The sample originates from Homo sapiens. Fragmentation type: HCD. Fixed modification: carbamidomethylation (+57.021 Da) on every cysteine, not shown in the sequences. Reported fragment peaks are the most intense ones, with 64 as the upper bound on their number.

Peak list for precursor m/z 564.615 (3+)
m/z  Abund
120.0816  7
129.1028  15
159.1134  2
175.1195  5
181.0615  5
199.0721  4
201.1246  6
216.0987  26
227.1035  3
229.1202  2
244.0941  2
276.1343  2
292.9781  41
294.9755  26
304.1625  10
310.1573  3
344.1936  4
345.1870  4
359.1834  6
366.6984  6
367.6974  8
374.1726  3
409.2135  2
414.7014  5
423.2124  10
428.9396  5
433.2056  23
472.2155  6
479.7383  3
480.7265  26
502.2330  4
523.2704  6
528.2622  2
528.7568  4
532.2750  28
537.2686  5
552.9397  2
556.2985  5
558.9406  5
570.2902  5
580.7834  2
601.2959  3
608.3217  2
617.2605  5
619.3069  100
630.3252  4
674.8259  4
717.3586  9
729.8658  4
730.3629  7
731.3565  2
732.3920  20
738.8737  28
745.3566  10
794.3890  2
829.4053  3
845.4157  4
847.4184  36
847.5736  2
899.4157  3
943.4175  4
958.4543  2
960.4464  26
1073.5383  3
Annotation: {"175.1195": "y1", "304.1625": "y2", "433.2056": "y3", "532.2750": "y4", "619.3069": "y5", "310.1573": "y5^2", "732.3920": "y6", "366.6984": "y6^2", "847.4184": "y7", "674.8259": "y11^2", "738.8737": "y12^2", "216.0987": "b2", "344.1936": "b3", "570.2902": "b5", "717.3586": "b6", "359.1834": "b6^2", "845.4157": "b7", "423.2124": "b7^2", "960.4464": "b8", "480.7265": "b8^2", "1073.5383": "b9", "537.2686": "b9^2", "580.7834": "b10^2", "630.3252": "b11^2", "601.2959": "y5-18", "829.4053": "y7-18", "958.4543": "y8-17", "729.8658": "y12-18^2", "730.3629": "y12-17^2", "794.3890": "y13-17^2", "199.0721": "b2-17", "414.7014": "b7-17^2", "943.4175": "b8-17", "472.2155": "b8-17^2", "528.2622": "b9-18^2", "528.7568": "b9-17^2", "558.9406": "parent-17^3", "201.1246": "int. LS", "227.1035": "int. PE", "229.1202": "int. DL", "244.0941": "int. QD", "276.1343": "int. FQ", "374.1726": "int. PEF", "502.2330": "int. PEFQ", "617.2605": "int. PEFQD", "120.0816": "immonium F"}
Ranked matches: {"SQKPEFQDLSVEER": "very strong"}
Elemental formula: C72H114N20O27; Calculated mass: 1690.8162 Da; Protein match: Rho-related BTB domain-containing protein 3 (RHOBTB3, O94955); Position in protein: 564-577; Organism: Homo sapiens